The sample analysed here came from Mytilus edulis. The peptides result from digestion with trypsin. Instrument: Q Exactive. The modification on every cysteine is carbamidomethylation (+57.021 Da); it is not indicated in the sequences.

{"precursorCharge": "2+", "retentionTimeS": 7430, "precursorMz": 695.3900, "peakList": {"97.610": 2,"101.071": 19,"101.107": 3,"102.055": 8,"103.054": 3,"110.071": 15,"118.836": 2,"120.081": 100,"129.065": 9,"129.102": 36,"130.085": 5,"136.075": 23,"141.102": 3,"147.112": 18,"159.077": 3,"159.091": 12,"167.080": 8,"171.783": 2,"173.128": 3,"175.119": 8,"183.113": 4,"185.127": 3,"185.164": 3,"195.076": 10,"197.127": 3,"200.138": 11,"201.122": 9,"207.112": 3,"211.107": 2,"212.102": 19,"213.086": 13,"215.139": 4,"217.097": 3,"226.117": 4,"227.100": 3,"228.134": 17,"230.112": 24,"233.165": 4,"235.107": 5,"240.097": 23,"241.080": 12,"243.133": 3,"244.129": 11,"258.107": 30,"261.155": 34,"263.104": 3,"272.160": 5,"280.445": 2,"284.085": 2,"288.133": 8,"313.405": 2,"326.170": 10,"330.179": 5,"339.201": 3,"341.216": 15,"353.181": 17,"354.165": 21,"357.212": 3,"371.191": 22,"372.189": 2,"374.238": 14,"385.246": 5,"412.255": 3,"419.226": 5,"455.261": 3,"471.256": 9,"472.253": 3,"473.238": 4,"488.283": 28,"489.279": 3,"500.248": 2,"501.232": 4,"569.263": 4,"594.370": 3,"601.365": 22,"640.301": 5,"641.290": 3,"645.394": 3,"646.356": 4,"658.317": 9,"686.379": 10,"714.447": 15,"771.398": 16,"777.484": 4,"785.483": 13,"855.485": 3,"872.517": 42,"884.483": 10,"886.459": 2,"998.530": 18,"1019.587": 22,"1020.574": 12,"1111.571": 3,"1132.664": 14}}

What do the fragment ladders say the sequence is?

From precursor m/z 695.3900 and charge 2+, the neutral mass comes to 1388.765 Da.

Start at 19.018 (water plus a proton) and follow the y series from the C-terminus:
y1 147.112: +128.094 = K
y2 261.155: +114.043 = N
y3 374.238: +113.083 = L/I
y4 488.283: +114.045 = N
y5 601.365: +113.082 = L/I
y6 714.447: +113.082 = L/I
y7 785.483: +71.036 = A
y8 872.517: +87.034 = S
y9 1019.587: +147.070 = F
y10 1132.664: +113.077 = L/I
Remaining mass between the last y ion and MH+: 257.11 = maybe A + W, or E + Q; order not shown

Beginning at a proton (1.007), read the b ions from the N-terminus:
b2 258.107: +257.100 = maybe A + W, or C(+57.02) + P, or E + Q; order not shown
b3 371.191: +113.084 = L/I

What the steps support is (257.100 Da)LFSALLNLNK; they leave the rest open. L is written for L/I.

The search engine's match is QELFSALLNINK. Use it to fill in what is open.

- QE: calculated 257.101, observed 257.100
Whole peptide: calculated 1388.766 Da, measured 1388.765.

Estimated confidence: 99%
Fragment matches:
m/z 101.071: a1
m/z 101.107: imm. K
m/z 102.055: imm. E
m/z 120.081: imm. F
m/z 129.102: y1-H2O
m/z 130.085: y1-NH3
m/z 147.112: y1
m/z 159.077: int. SA
m/z 185.127: int. AL
m/z 200.138: int. LN-CO
m/z 207.112: int. FS-CO
m/z 215.139: int. EL-CO
m/z 217.097: int. FS-H2O
m/z 228.134: int. LN
m/z 230.112: a2
m/z 235.107: int. FS
m/z 240.097: b2-H2O
m/z 241.080: b2-NH3
m/z 243.133: int. EL
m/z 244.129: y2-NH3
m/z 258.107: b2
m/z 261.155: y2
m/z 272.160: int. SAL
m/z 341.216: int. LLN
m/z 353.181: b3-H2O
m/z 354.165: b3-NH3
m/z 357.212: y3-NH3
m/z 371.191: b3
m/z 374.238: y3
m/z 385.246: int. SALL
m/z 412.255: int. ALLN
m/z 419.226: int. LFSA
m/z 455.261: int. LNIN
m/z 471.256: y4-NH3
m/z 488.283: y4
m/z 500.248: b4-H2O
m/z 501.232: b4-NH3
m/z 601.365: y5
m/z 658.317: b6-H2O
m/z 686.379: p-H2O(2+)
m/z 714.447: y6
m/z 771.398: b7-H2O
m/z 785.483: y7
m/z 855.485: y8-NH3
m/z 872.517: y8
m/z 884.483: b8-H2O
m/z 998.530: b9-H2O
m/z 1019.587: y9
m/z 1132.664: y10